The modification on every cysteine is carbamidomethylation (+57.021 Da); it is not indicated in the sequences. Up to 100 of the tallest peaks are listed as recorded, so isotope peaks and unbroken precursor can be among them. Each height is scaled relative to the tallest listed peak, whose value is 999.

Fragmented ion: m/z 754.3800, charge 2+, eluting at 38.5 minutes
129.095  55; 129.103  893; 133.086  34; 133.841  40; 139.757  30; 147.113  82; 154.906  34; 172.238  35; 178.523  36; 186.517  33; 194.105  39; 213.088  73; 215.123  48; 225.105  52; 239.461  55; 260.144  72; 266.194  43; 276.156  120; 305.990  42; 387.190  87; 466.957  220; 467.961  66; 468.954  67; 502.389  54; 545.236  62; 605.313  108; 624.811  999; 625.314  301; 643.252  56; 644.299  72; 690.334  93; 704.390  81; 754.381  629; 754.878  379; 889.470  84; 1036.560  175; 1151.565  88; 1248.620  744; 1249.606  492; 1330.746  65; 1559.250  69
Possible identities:
* KMPDFGQVTVEEK (prob. 99%)
Share of listed intensity explained: 72% | Backbone bonds with an ion: 8 of 12 | Source protein: Zinc finger protein 3 (ZNF3, P17036) | Precursor neutral mass: 1506.745 Da | Order taken from the database: D4-F5, G6-Q7, T9-E11
Assignments:
  147.113 y1
  276.156 y2
  605.313 y5
  704.390 y6
  889.470 y8
  1151.565 y10
  1248.620 y11
  624.811 y11++
  690.334 y12++
  260.144 b2
  129.103 y1-H2O
  387.190 y3-H2O
  754.381 precursor++
  213.088 internal PD
  545.236 internal PDFGQ
  625.314 y11++ M+1
  754.878 precursor++ M+1

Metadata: Derived from Homo sapiens. Proteins were digested with trypsin. Fragmentation by HCD.